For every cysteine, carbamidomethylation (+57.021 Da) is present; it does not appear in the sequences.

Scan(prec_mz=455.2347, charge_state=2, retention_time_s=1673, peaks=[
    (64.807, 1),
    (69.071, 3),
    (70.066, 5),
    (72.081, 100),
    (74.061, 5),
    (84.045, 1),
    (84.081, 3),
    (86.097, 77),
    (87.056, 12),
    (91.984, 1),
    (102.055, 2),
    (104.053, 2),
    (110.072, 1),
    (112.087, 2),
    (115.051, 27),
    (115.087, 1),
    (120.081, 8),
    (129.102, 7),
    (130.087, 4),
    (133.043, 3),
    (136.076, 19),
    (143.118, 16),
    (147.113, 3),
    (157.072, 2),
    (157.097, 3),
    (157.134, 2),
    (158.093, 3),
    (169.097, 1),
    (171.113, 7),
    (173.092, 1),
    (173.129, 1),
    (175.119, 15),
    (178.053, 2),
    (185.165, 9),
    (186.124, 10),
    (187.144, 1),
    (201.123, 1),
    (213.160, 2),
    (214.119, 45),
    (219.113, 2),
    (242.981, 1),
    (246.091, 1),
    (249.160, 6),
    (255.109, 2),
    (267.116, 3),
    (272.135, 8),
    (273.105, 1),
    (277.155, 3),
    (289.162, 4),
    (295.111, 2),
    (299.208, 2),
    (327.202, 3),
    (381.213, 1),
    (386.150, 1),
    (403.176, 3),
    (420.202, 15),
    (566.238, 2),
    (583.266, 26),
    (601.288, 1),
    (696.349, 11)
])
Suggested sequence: (carb)-AVIYMNR - fairly high
Backbone bonds with an ion: 6 of 6 | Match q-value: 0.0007 | Observed mass: 908.455 Da
Identified fragments: 175.119 is y1 +R; 289.162 is y2 +N; 420.202 is y3 +M; 583.266 is y4 +Y; 696.349 is y5 +I; 115.051 is b1 +(carb)-A; 214.119 is b2 +V; 327.202 is b3 +I; 158.093 is y1-NH3; 272.135 is y2-NH3; 403.176 is y3-NH3; 566.238 is y4-NH3; 87.056 is a1; 186.124 is a2; 299.208 is a3; 185.165 is int VI-CO; 213.160 is int VI; 246.091 is int MN; 249.160 is int IY-CO; 267.116 is int YM-CO; 277.155 is int IY; 295.111 is int YM; 72.081 is immonium V; 86.097 is immonium L/I; 104.053 is immonium M; 112.087 is immonium R-NH3; 136.076 is immonium Y

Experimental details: The proteins were cleaved with trypsin. Data were collected with HCD fragmentation on Q Exactive.